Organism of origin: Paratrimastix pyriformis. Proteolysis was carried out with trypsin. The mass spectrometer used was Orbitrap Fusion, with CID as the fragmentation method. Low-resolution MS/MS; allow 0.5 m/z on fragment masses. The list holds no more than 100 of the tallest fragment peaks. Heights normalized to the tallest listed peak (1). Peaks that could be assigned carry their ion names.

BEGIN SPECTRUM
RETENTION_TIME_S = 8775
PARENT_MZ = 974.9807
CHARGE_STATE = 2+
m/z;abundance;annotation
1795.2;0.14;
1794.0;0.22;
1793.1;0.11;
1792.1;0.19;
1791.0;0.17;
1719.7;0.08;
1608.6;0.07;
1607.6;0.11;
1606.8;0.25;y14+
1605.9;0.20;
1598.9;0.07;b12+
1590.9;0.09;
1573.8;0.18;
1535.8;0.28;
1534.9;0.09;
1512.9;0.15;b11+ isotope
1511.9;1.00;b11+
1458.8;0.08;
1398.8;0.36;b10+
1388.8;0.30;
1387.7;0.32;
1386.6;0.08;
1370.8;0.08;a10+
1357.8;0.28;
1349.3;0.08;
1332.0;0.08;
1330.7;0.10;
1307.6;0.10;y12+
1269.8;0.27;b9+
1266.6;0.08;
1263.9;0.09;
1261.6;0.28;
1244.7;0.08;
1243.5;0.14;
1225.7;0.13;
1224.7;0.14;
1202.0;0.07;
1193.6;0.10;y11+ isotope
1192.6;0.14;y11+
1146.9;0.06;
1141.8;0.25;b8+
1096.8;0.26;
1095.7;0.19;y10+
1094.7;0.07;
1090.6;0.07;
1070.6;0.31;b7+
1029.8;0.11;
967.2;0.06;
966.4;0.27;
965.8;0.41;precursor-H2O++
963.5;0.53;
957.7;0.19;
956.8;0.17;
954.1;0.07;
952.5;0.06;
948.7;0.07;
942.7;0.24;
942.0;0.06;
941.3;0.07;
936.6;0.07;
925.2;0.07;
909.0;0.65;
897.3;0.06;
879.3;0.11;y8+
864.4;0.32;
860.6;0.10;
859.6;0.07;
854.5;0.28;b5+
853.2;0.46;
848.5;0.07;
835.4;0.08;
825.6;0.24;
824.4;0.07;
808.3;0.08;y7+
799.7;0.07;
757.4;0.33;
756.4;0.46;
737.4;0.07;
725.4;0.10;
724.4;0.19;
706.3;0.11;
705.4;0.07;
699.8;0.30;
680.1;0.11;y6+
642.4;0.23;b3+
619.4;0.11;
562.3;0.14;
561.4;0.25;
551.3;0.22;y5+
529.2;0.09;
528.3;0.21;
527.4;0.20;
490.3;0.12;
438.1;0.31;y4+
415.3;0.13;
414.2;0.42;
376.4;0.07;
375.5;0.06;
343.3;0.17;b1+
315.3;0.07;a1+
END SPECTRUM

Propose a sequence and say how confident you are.
  [+229.1629]-IWLDPSEAQEISM[+15.9949]AN 99%

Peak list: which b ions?
b1, b3, b5, b7, b8, b9, b10, b11 and b12.

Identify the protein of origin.
Ribosomal protein L19 (PAPYR_10548, A0ABQ8U7J0), residues 2237 to 2251.

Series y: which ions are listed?
y4, y5, y6, y7, y8, y10, y11, y12 and y14.